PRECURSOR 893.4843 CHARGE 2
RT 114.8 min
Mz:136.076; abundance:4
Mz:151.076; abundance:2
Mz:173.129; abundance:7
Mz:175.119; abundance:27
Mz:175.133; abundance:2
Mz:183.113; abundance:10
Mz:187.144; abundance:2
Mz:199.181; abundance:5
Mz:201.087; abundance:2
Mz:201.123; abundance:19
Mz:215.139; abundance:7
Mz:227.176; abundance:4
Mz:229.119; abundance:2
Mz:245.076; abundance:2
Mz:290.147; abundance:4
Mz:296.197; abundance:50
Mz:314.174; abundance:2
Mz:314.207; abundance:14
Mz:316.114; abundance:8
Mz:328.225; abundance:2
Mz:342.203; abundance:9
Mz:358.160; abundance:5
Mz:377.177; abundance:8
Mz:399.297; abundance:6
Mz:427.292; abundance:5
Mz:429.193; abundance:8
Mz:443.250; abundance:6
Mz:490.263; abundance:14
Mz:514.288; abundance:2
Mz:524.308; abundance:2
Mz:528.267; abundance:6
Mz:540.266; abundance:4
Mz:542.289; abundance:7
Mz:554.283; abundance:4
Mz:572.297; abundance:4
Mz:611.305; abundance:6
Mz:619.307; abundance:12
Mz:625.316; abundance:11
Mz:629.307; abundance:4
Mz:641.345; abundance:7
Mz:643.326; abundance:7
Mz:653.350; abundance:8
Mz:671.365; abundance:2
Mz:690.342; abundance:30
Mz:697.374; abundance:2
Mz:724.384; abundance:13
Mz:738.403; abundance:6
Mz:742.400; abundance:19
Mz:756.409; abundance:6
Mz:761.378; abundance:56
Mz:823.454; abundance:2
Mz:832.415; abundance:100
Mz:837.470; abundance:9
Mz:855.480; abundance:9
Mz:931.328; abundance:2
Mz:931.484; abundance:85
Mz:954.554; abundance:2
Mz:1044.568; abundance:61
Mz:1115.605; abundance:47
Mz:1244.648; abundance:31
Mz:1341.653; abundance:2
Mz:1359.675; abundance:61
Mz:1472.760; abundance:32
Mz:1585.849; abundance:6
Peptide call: VTILDEALVAAAELSDR, probability 99%
Formula: C77H132N20O28; Calculated monoisotopic mass: 1784.9520 Da; Error: +1.1 ppm; Intensity explained: 89%; Bond coverage: 15 of 16; Protein: ATPase AAA-2 domain protein (Pden_4012, A1B984); Residues: 456-472; Taxon: Paracoccus denitrificans; Neutral mass: 1784.954 Da; Order taken from the database: V1-T2
Annotated peaks:
  173.129 a2
  175.119 y1
  183.113 b2-H2O
  187.144 TI-CO internal
  199.181 IL-CO internal
  201.087 EA internal
  201.123 b2
  215.139 TI internal
  227.176 IL internal
  229.119 LD internal
  245.076 DE internal
  290.147 y2
  296.197 b3-H2O
  314.174 EAL internal
  314.207 b3
  316.114 DEA internal
  328.225 TIL internal
  342.203 ILD internal
  358.160 LDE internal
  377.177 y3
  399.297 a4
  427.292 b4
  443.250 TILD internal
  490.263 y4
  524.308 b5-H2O
  619.307 y5
  653.350 b6-H2O
  671.365 b6
  690.342 y6
  724.384 b7-H2O
  742.400 b7
  761.378 y7
  832.415 y8
  837.470 b8-H2O
  855.480 b8
  931.484 y9
  954.554 b9
  1044.568 y10
  1115.605 y11
  1244.648 y12
  1341.653 y13-H2O
  1359.675 y13
  1472.760 y14
  1585.849 y15

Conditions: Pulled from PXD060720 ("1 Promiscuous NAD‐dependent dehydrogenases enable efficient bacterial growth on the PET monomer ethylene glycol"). Sample: Paracoccus denitrificans SD1. Sample details: material: cells. Protease: trypsin. Instrument = Orbitrap Exploris 480; fragmentation = HCD.